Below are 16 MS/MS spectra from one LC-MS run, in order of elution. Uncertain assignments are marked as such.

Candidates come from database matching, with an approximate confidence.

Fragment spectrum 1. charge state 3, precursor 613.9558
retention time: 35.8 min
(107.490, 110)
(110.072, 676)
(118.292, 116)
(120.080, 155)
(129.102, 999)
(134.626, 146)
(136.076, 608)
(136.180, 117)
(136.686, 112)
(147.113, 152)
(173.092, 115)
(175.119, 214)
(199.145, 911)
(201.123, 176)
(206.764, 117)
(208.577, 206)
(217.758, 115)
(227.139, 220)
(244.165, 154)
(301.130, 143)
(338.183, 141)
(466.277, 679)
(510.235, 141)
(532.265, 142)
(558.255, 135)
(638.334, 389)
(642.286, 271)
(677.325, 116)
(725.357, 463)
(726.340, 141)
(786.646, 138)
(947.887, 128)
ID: [Delta:H(2)C(2)]-SLYHDISGDTSGDYRK, probability 0.35
Interpreted peaks:
m/z 147.113: y1
m/z 466.277: y3
m/z 638.334: y5
m/z 725.357: y6
m/z 227.139: b2
m/z 642.286: b5
m/z 558.255: b10++
m/z 129.102: y1-H2O
m/z 199.145: a2
m/z 201.123: IS internal
m/z 301.130: YH internal
m/z 110.072: Imm-H
m/z 136.076: Imm-Y

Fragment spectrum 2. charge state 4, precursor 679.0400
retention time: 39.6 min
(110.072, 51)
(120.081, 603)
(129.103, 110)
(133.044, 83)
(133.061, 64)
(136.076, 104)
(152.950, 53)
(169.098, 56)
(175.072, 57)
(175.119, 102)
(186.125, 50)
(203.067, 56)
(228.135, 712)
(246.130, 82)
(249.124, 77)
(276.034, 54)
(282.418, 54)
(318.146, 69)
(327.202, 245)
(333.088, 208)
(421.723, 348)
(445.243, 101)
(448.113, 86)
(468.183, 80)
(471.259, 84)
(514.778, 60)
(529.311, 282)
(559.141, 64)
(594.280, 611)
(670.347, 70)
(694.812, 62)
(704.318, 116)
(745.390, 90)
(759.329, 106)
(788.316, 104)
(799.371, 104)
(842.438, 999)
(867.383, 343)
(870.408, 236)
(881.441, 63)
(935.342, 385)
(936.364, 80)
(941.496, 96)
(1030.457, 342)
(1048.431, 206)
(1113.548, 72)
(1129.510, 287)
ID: DSAQRDDM[Oxidation]IFEDC[Carbamidomethyl]GDVPSEPKER with an M+1 precursor, probability 0.99
From protein: Sodium/potassium-transporting ATPase subunit beta-1 (ATP1B1, P05026)
Interpreted peaks:
m/z 175.119: y1
m/z 529.311: y4
m/z 745.390: y6
m/z 842.438: y7
m/z 421.723: y7++
m/z 941.496: y8
m/z 471.259: y8++
m/z 1113.548: y10
m/z 694.812: y12++
m/z 759.329: y13++
m/z 203.067: b2
m/z 788.316: b7
m/z 935.342: b8
m/z 468.183: b8++
m/z 1048.431: b9
m/z 175.072: a2
m/z 333.088: DC[Carbamidomethyl]G internal
m/z 448.113: DC[Carbamidomethyl]GD internal
m/z 120.081: Imm-F
m/z 133.044: Imm-C(cam)

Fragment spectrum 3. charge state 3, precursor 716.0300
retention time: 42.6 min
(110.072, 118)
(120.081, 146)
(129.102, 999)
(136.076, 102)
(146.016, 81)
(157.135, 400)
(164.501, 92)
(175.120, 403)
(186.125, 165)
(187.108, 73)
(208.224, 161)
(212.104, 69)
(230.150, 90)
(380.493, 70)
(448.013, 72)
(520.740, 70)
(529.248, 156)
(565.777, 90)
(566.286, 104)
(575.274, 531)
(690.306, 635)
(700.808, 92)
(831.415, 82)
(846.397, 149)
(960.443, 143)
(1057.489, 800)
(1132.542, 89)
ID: ALGKDDFTKIPNGVN[Deamidated]GVEDR, probability 0.90
From protein: Dihydropyrimidinase (DPYS, Q14117)
Interpreted peaks:
m/z 175.120: y1
m/z 575.274: y5
m/z 690.306: y6
m/z 846.397: y8
m/z 960.443: y9
m/z 1057.489: y10
m/z 529.248: y10++
m/z 831.415: y15++
m/z 520.740: y10-NH3++
m/z 157.135: a2
m/z 186.125: GK internal
m/z 212.104: PN internal
m/z 230.150: TK internal
m/z 120.081: Imm-F

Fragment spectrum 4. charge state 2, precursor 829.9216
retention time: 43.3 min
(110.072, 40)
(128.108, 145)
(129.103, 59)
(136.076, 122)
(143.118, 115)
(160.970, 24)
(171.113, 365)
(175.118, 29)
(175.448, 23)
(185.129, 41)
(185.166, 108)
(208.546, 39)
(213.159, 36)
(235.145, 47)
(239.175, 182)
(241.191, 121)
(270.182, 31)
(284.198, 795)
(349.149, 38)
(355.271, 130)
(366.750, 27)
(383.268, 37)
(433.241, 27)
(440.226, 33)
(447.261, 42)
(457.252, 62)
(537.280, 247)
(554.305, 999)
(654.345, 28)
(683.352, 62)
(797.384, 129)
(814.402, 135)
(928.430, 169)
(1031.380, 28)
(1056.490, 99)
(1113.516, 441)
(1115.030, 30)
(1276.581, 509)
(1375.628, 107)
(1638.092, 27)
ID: not identified

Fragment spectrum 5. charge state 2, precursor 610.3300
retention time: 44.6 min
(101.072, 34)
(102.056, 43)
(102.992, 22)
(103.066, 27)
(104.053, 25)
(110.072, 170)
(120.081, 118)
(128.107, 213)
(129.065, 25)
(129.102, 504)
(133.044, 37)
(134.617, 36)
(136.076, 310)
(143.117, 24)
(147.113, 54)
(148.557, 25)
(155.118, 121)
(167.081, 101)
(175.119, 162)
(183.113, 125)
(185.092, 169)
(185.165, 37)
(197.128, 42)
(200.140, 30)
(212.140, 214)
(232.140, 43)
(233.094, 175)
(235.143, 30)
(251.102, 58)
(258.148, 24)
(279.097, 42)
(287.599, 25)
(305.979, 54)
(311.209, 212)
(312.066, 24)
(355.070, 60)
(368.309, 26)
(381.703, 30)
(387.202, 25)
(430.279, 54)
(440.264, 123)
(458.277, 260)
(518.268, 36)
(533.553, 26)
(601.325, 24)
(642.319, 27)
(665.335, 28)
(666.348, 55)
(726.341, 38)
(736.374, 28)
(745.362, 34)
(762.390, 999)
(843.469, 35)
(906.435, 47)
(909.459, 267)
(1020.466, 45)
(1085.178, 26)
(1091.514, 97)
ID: [Delta:H(2)C(2)]-VGKFPFAANSR, probability 0.85
From protein: Dihydrolipoyl dehydrogenase, mitochondrial (DLD, P09622)
Interpreted peaks:
m/z 175.119: y1
m/z 518.268: y5
m/z 665.335: y6
m/z 762.390: y7
m/z 381.703: y7++
m/z 909.459: y8
m/z 183.113: b2
m/z 311.209: b3
m/z 458.277: b4
m/z 745.362: y7-NH3
m/z 440.264: b4-H2O
m/z 155.118: a2
m/z 430.279: a4
m/z 601.325: p-H2O++
m/z 387.202: PFAA internal
m/z 120.081: Imm-F

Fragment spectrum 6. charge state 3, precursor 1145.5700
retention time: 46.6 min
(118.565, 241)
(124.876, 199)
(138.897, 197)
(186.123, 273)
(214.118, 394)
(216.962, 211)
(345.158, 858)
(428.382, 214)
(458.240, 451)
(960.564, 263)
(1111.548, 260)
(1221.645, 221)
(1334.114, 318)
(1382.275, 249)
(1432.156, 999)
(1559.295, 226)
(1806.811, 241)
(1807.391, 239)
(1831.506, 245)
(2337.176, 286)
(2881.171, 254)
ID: NVMLLPVGSADDGAHSQNEKLNRYNYIEGTK with an M+1 precursor, probability 0.60
Interpreted peaks:
m/z 1111.548: y19++
m/z 1334.114: y24++
m/z 1432.156: y26++
m/z 214.118: b2
m/z 345.158: b3
m/z 458.240: b4
m/z 1806.811: b18
m/z 186.123: a2

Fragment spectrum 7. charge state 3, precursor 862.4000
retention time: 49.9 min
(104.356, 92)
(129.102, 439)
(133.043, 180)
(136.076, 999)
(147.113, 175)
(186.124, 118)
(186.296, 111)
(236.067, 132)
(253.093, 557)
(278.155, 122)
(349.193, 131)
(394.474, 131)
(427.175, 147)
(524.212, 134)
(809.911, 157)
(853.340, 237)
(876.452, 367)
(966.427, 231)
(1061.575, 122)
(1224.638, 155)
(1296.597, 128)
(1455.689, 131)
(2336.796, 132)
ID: DHGDVSNQLYAC[Carbamidomethyl]YAIGKDVQ[Deamidated]AMK with an M+1 precursor, probability 0.80; alternatively DHGDVSNQLYAC[Carbamidomethyl]YAIGKDVQAMK with an M+2 precursor, probability 0.10
The extra dalton could be deamidation or an isotope peak.
From protein: V-type proton ATPase subunit B, kidney isoform (ATP6V1B1, P15313)
Interpreted peaks for the first candidate:
m/z 147.113: y1
m/z 278.155: y2
m/z 349.193: y3
m/z 1061.575: y10
m/z 1224.638: y11
m/z 1455.689: y13
m/z 253.093: b2
m/z 524.212: b5
m/z 853.340: b8
m/z 427.175: b8++
m/z 966.427: b9
m/z 129.102: y1-H2O
m/z 186.124: GK internal
m/z 133.043: Imm-C(cam)
m/z 136.076: Imm-Y

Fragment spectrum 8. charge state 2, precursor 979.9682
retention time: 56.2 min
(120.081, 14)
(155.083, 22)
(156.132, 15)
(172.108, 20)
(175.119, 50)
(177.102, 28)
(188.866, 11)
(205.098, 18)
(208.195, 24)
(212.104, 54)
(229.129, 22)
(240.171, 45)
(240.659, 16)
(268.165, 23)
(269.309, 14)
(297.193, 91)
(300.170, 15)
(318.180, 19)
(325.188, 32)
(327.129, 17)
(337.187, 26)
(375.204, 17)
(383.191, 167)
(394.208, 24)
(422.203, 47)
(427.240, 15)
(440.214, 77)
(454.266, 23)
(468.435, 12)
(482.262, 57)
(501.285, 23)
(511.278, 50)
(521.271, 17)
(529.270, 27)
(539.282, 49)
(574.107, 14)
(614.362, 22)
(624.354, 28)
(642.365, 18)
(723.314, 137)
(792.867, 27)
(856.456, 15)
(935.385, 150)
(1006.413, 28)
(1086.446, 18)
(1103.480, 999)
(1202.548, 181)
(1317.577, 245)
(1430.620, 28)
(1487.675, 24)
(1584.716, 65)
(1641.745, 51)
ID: unidentified

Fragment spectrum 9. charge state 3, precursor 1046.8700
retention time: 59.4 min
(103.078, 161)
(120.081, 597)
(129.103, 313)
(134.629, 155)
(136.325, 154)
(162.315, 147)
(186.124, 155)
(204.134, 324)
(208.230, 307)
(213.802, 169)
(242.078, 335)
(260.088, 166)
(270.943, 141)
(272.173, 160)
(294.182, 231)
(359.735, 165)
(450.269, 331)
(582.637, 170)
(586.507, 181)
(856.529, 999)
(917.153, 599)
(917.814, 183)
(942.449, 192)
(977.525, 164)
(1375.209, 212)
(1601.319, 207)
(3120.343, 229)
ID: GSDEPPVFLEIHYKGSPNANEPPLVFVGK with an M+1 precursor, probability 0.55
Interpreted peaks:
m/z 204.134: y2
m/z 450.269: y4
m/z 856.529: y8
m/z 977.525: y18++
m/z 260.088: b3
m/z 942.449: b9
m/z 129.103: y1-H2O
m/z 186.124: y2-H2O
m/z 242.078: b3-H2O
m/z 294.182: PPV internal
m/z 120.081: Imm-F

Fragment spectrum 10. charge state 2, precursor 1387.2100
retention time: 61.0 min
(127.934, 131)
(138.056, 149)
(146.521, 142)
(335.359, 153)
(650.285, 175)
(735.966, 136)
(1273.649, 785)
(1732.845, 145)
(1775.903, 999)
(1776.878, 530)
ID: INAWNSPTLPIYEPGLKEVVESC[Carbamidomethyl]R with an M+1 precursor, probability 0.55
Interpreted peaks:
m/z 650.285: y5
m/z 1273.649: y11
m/z 1775.903: y15

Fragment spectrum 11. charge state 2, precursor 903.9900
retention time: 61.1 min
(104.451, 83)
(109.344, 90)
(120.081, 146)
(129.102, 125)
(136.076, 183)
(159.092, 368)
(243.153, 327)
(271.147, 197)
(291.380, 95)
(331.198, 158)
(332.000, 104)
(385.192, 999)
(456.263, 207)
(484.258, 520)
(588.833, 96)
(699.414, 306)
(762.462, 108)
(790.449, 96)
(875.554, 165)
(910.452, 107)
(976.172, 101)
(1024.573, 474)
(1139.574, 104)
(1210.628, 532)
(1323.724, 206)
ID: [Delta:H(2)C(2)]-IMNVIGEPIDERGPIK, probability 0.40
Interpreted peaks:
m/z 699.414: y6
m/z 1024.573: y9
m/z 1323.724: y12
m/z 271.147: b2
m/z 385.192: b3
m/z 484.258: b4
m/z 129.102: y1-H2O
m/z 243.153: a2
m/z 456.263: a4

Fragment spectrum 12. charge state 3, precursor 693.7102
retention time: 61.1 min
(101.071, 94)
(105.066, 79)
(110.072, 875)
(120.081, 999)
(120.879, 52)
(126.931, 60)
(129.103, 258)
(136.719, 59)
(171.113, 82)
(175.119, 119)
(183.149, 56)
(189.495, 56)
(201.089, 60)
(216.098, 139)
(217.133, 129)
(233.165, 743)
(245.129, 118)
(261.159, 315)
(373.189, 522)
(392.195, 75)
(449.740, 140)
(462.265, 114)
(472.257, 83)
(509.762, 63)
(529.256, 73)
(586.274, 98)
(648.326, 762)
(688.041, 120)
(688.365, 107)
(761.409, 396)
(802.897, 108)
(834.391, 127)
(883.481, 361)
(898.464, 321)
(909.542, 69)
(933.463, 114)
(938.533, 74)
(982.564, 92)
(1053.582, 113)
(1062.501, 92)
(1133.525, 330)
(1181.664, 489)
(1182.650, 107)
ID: not identified

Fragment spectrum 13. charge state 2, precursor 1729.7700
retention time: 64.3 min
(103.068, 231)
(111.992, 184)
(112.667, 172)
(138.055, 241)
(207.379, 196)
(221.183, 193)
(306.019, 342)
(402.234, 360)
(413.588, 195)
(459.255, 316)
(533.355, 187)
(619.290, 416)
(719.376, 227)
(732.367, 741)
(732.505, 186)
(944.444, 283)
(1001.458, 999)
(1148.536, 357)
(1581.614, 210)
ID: LFPNSLDQTDMHGDSEYNIMFGPDIC[Carbamidomethyl]GPGTK with an M+2 precursor, probability 0.50
Interpreted peaks:
m/z 402.234: y4
m/z 459.255: y5
m/z 619.290: y6
m/z 732.367: y7
m/z 944.444: y9
m/z 1001.458: y10
m/z 1148.536: y11

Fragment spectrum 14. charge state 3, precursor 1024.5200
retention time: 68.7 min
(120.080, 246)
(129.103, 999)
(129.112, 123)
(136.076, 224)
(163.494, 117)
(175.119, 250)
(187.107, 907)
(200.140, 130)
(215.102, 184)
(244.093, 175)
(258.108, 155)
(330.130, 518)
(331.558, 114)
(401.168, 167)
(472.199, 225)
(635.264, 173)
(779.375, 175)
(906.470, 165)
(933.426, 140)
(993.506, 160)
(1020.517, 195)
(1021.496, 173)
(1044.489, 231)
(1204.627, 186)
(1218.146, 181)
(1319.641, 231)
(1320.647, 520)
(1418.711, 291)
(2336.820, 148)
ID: DVDAAYMSKVELEAKVDALNDEINFLR with an M+3 precursor, probability 0.85
From protein: Keratin, type II cytoskeletal 7 (KRT7, P08729)
Interpreted peaks:
m/z 175.119: y1
m/z 906.470: y7
m/z 1020.517: y8
m/z 1204.627: y10
m/z 1319.641: y11
m/z 1418.711: y12
m/z 215.102: b2
m/z 330.130: b3
m/z 401.168: b4
m/z 472.199: b5
m/z 635.264: b6
m/z 187.107: a2
m/z 200.140: AK internal
m/z 258.108: DAA internal
m/z 120.080: Imm-F
m/z 129.112: Imm-R
m/z 136.076: Imm-Y
m/z 1320.647: y11 M+1

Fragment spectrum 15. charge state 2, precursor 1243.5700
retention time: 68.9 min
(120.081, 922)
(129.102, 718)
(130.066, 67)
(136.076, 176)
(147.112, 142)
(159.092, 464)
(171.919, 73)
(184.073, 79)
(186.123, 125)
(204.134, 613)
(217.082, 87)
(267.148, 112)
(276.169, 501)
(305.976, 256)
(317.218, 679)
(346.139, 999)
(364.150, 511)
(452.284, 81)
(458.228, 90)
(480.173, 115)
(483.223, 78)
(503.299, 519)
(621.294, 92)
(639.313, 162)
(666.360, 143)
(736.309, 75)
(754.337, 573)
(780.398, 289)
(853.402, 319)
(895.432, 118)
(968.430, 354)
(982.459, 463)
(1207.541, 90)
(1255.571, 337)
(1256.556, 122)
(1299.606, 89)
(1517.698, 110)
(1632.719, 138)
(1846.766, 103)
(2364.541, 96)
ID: DTFFKDVDYVC[Carbamidomethyl]ISDNYWLGK with an M+1 precursor, probability 0.99
From protein: Cytosolic non-specific dipeptidase (CNDP2, Q96KP4)
Interpreted peaks:
m/z 147.112: y1
m/z 204.134: y2
m/z 317.218: y3
m/z 503.299: y4
m/z 666.360: y5
m/z 780.398: y6
m/z 895.432: y7
m/z 982.459: y8
m/z 1255.571: y10
m/z 1517.698: y12
m/z 1632.719: y13
m/z 217.082: b2
m/z 364.150: b3
m/z 639.313: b5
m/z 754.337: b6
m/z 853.402: b7
m/z 968.430: b8
m/z 129.102: y1-H2O
m/z 186.123: y2-H2O
m/z 346.139: b3-H2O
m/z 621.294: b5-H2O
m/z 276.169: FK internal
m/z 480.173: SDNY internal
m/z 120.081: Imm-F
m/z 136.076: Imm-Y
m/z 159.092: Imm-W

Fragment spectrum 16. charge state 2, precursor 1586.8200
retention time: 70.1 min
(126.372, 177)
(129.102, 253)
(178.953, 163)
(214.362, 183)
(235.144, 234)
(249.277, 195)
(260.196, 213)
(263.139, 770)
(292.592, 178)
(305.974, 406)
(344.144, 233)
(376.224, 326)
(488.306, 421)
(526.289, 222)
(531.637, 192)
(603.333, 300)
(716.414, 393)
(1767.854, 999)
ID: VYLASLETLDNGKPFQ[Deamidated]ESYALDLDEVIK with an M+1 precursor, probability 0.55; alternatively VYLASLETLDNGKPFQESYALDLDEVIK with an M+2 precursor, probability 0.25; alternatively VYLASLETLDN[Deamidated]GKPFQESYALDLDEVIK with an M+1 precursor, probability 0.10
The extra dalton could be deamidation or an isotope peak.
From protein: Aldehyde dehydrogenase X, mitochondrial (ALDH1B1, P30837)
Interpreted peaks for the first candidate:
m/z 260.196: y2
m/z 488.306: y4
m/z 603.333: y5
m/z 716.414: y6
m/z 1767.854: y15
m/z 263.139: b2
m/z 376.224: b3
m/z 129.102: y1-H2O
m/z 235.144: a2
m/z 344.144: DLD internal

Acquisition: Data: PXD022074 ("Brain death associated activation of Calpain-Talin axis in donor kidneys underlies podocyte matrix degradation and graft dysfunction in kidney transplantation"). Sample species: Homo sapiens. Recorded for this sample: run type: fraction series; material: kidney cortex biopsy, pooled; fraction: gel slice 13. The protein sample was treated with trypsin for digestion. The mass spectrometer was Q Exactive HF.